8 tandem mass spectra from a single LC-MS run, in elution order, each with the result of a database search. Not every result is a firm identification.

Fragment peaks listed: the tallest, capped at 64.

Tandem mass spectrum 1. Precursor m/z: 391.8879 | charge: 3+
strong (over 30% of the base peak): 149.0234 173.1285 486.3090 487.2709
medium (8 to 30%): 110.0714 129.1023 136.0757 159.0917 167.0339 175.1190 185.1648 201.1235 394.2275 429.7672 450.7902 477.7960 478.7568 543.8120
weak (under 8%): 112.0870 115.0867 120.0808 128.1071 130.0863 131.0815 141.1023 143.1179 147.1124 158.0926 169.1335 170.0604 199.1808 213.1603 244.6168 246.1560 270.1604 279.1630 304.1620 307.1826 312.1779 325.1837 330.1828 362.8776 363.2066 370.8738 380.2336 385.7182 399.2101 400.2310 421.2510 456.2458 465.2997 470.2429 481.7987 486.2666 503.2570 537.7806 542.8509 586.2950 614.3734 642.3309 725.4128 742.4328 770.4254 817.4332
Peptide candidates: {"SLWKREQAR": "very strong"}
Mods: none | Calculated mass: 1172.6414 Da | Share of listed intensity explained: 42%
Peaks accounted for: 112.09 imm R-NH3; 158.09 y1-NH3; 159.09 imm W; 173.13 a2; 175.12 y1; 201.12 b2; 246.16 y2; 325.18 y7^3; 330.18 y5^2; 362.88 y8^3; 385.72 y6-NH3^2; 394.23 y6^2; 478.76 y7-NH3^2; 487.27 y7^2; 503.26 y4; 543.81 y8^2; 642.33 y5-NH3; 770.43 y6-NH3

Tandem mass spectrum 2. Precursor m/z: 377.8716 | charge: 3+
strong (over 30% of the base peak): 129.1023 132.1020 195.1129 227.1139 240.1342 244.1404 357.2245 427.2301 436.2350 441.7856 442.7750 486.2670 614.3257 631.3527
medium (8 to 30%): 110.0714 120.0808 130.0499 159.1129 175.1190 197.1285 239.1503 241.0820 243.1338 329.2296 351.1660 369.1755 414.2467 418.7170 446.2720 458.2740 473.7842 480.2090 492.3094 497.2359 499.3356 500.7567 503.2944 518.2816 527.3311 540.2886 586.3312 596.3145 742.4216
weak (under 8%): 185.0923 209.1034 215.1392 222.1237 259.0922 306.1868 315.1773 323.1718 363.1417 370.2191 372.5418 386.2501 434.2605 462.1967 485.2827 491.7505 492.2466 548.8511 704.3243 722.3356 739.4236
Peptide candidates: {"SRIEQKEEL": "moderate", "SRLQEKEEL": "very weak"}
Peaks accounted for (first sequence): 132.10 y1; 227.11 b2-NH3; 241.08 internal-EE-H2O; 243.13 y2-H2O; 244.14 b2; 259.09 internal-EE; 329.23 a3; 357.22 b3; 427.23 b7-H2O^2; 436.24 b7^2; 458.27 a4; 486.27 b4; 491.75 b8-H2O^2; 492.25 b8-NH3^2; 500.76 b8^2; 518.28 y4; 586.33 a5; 596.31 b5-H2O; 614.33 b5; 742.42 b6

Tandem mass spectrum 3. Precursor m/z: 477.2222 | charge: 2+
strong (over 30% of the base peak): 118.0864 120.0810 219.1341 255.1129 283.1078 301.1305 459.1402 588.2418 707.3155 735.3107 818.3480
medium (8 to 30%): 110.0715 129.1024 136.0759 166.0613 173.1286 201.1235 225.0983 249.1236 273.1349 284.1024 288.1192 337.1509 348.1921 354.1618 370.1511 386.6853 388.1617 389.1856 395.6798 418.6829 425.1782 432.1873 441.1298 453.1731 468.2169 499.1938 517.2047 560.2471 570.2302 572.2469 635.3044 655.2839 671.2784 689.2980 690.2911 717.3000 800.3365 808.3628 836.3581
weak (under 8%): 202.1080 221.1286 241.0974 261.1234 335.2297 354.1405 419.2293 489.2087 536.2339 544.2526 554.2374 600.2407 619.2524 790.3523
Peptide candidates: {"YHSEAFTV": "strong"}
Mods: none | Calculated mass: 952.4290 Da | Share of listed intensity explained: 69%
Peaks accounted for: 110.07 imm H; 118.09 y1; 120.08 imm F; 136.08 imm Y; 201.12 y2-H2O; 219.13 y2; 221.13 internal-FT-CO; 225.10 internal-HS; 249.12 internal-FT; 273.13 a2; 288.12 internal-SEA; 301.13 b2; 348.19 y3-H2O; 354.14 internal-HSE; 370.15 b3-H2O; 386.69 y7-H2O^2; 388.16 b3; 418.68 b7^2; 419.23 y4-H2O; 425.18 internal-HSEA; 468.22 parent-H2O^2; 489.21 a4; 499.19 b4-H2O; 517.20 b4; 560.25 a5; 570.23 b5-H2O; 588.24 b5; 635.30 y6-H2O; 707.32 a6; 717.30 b6-H2O; 735.31 b6; 808.36 a7; 818.35 b7-H2O; 836.36 b7

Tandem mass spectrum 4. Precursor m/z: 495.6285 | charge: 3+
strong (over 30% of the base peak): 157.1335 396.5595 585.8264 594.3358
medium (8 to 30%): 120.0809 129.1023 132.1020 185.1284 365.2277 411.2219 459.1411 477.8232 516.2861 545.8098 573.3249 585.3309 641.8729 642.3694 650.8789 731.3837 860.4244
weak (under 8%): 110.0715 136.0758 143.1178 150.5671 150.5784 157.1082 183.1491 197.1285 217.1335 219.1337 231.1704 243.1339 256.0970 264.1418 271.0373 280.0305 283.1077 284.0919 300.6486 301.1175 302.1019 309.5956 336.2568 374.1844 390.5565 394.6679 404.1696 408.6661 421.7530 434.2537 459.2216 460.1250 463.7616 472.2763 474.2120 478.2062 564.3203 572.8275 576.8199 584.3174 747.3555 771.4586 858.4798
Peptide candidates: {"ALLPFVDERRLR": "strong"}
Mods: none | Calculated mass: 1483.8623 Da | Share of listed intensity explained: 58%
Peaks accounted for: 120.08 imm F; 157.11 y1-H2O; 157.13 a2; 185.13 b2; 365.23 y5^2; 396.56 y9^3; 434.25 y10^3; 459.22 internal-PFVD; 463.76 y7-NH3^2; 472.28 y7^2; 545.81 y8^2; 585.33 y9-H2O^2; 585.83 y9-NH3^2; 594.34 y9^2; 641.87 y10-H2O^2; 642.37 y10-NH3^2; 650.88 y10^2

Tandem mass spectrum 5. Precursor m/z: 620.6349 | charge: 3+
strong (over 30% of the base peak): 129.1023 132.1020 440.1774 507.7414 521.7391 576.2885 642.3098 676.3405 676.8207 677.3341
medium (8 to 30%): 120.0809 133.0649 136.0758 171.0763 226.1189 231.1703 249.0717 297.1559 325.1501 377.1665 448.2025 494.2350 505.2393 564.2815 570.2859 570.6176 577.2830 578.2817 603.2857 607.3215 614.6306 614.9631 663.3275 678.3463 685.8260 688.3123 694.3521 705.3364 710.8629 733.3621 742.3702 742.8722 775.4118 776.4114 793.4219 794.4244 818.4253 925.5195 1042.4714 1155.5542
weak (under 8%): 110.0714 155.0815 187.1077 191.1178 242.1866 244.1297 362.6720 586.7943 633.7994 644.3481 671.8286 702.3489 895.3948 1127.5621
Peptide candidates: {"KKDFEYCQLQSKVED": "strong"}
Mods: none | Calculated mass: 1858.8771 Da | Share of listed intensity explained: 41%
Peaks accounted for: 120.08 imm F; 129.10 b2^2; 136.08 imm Y; 244.13 internal-KD; 521.74 b8^2; 577.28 y5; 578.28 b9^2; 614.63 parent-H2O^3; 614.96 parent-NH3^3; 633.80 b10-NH3^2; 642.31 b10^2; 676.82 b11-H2O^2; 685.83 b11^2; 688.31 y6-NH3; 705.34 y6; 818.43 y7; 1042.47 b8; 1127.56 a9; 1155.55 b9

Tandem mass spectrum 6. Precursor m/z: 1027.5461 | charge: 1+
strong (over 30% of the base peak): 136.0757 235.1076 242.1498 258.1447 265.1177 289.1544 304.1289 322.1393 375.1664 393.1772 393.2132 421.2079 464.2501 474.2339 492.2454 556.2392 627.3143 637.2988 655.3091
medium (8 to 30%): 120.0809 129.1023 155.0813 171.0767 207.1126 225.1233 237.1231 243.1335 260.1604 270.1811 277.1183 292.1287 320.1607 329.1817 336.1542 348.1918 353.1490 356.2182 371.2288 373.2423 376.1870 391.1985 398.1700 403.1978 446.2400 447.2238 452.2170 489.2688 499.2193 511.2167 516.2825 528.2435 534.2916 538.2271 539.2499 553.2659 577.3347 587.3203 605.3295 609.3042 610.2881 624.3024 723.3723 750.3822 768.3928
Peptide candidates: {"YAYTGVLQL": "strong"}
Mods: none | Calculated mass: 1026.5386 Da | Share of listed intensity explained: 49%
Peaks accounted for: 136.08 imm Y; 207.11 a2; 235.11 b2; 242.15 y2-H2O; 258.14 internal-TGV; 260.16 y2; 270.18 internal-GVL; 304.13 internal-YTG-H2O; 322.14 internal-YTG; 336.15 internal-AYT; 371.23 internal-TGVL; 373.24 y3; 393.18 internal-AYTG; 398.17 b3; 421.21 internal-YTGV; 499.22 b4; 528.24 a5; 538.23 b5-H2O; 556.24 b5; 627.31 a6; 637.30 b6-H2O; 655.31 b6; 750.38 b7-H2O; 768.39 b7

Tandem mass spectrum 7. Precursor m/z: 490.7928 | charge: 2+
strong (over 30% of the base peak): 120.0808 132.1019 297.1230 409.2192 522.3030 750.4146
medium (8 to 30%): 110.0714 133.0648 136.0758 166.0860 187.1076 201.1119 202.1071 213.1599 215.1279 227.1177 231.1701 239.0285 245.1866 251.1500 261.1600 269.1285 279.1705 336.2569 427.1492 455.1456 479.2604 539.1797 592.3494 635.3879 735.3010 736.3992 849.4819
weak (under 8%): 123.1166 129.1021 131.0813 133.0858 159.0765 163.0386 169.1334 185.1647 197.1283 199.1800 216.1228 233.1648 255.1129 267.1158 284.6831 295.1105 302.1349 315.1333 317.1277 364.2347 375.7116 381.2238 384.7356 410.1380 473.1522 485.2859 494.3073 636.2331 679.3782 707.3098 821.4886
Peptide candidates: {"SAIHILDVL": "strong"}
Mods: none | Calculated mass: 979.5702 Da | Share of listed intensity explained: 43%
Peaks accounted for: 110.07 imm H; 131.08 a2; 132.10 y1; 159.08 b2; 213.16 y2-H2O; 231.17 y2; 364.23 internal-IHI; 375.71 b7^2; 381.22 a4; 409.22 b4; 479.26 internal-HILD; 494.31 a5; 522.30 b5; 635.39 b6; 750.41 b7; 821.49 a8; 849.48 b8

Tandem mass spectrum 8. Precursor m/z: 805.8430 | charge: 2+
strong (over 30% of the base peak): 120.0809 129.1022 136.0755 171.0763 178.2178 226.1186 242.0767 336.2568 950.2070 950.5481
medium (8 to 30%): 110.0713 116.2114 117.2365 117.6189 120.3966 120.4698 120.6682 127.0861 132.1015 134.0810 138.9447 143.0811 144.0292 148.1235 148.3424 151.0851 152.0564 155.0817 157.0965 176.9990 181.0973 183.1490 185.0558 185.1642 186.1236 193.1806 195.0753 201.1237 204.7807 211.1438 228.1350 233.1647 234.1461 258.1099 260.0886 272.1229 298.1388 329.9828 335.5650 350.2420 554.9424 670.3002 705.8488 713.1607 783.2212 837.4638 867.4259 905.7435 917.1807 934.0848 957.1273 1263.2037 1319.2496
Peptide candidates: unknown

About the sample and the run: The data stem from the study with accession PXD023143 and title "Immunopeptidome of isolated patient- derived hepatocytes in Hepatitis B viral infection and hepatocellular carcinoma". Source species: Homo sapiens. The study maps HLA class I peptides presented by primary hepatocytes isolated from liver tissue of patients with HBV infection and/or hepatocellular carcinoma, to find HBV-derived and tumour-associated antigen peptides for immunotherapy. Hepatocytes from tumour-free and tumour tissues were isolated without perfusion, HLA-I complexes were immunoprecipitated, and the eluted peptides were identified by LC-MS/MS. HLA-I immunoprecipitation from isolated hepatocytes; peptides eluted with 0.15% TFA, 10 kDa filtered, C18/HLB desalted; nanoLC (50 cm C18, 2 h gradient) on Orbitrap Fusion Lumos, positive mode, DDA with HCD fragmentation. Conditions of this sample: extract: HLA-I bound peptides (immunoprecipitation). Protease: none. The peptide ions were fragmented by HCD; the mass spectrometer was Orbitrap Fusion Lumos.